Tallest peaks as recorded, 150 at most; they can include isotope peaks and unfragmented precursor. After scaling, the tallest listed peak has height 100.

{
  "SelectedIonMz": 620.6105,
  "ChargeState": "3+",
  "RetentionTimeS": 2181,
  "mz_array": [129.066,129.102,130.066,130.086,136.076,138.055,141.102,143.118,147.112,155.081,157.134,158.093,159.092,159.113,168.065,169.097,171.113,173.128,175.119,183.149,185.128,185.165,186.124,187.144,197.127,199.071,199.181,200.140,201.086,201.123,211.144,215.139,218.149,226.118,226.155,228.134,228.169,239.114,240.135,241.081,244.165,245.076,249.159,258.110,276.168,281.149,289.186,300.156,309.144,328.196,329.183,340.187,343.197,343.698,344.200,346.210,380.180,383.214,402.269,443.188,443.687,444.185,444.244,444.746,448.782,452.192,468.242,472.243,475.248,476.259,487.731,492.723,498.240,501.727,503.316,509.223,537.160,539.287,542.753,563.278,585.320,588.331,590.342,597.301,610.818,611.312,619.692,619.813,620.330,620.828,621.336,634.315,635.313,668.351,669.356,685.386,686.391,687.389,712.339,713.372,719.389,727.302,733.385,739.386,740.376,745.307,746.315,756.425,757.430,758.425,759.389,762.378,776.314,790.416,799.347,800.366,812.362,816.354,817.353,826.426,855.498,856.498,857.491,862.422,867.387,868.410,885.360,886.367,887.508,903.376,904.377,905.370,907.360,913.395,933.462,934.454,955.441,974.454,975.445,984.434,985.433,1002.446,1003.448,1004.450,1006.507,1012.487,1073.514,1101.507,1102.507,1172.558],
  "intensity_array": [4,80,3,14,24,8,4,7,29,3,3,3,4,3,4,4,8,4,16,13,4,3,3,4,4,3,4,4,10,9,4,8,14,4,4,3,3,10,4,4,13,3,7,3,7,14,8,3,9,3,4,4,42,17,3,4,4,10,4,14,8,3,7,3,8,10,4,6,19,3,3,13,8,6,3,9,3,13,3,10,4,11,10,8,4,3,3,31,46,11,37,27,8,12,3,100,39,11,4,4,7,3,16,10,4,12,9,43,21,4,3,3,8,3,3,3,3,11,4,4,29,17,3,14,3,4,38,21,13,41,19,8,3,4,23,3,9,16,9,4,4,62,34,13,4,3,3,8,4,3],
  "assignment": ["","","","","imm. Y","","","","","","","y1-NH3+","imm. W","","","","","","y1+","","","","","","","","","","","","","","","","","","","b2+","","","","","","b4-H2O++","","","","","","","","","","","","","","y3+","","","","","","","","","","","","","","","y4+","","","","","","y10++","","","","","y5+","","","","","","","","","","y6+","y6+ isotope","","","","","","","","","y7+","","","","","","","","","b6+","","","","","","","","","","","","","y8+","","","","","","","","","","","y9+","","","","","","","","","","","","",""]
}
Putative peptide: THMYGWESEAAVDHAR, probability 0.90
Modified residues: none; Elemental formula: C80H114N24O26S; Theoretical neutral mass: 1858.8057 Da; Explained intensity: 8%; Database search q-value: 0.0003; Protein match: cysteine desulfurase (A0A7M7HIK6); Protein's organism: Nasonia vitripennis; Order not shown by the fragments: T1-H2, M3-W6, H14-A15
Probably mixed in: EQRSEDASVVAPIEQAK/3 at m/z 619.65, with y1+ 147.112, y2+ 218.149, y3+ 346.210, y4+ 475.248, y5+ 588.331, y6+ 685.386, b6+ 745.307, y7+ 756.425, b8+ 903.376, b9+ 1002.446, b11+ 1172.558

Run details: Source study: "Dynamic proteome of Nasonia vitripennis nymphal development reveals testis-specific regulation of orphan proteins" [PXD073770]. The sample originates from Nasonia vitripennis. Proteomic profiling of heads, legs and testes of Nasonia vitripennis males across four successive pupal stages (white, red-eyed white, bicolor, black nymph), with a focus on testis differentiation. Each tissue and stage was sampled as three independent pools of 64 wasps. Digest: trypsin. Data were collected on Q Exactive HF.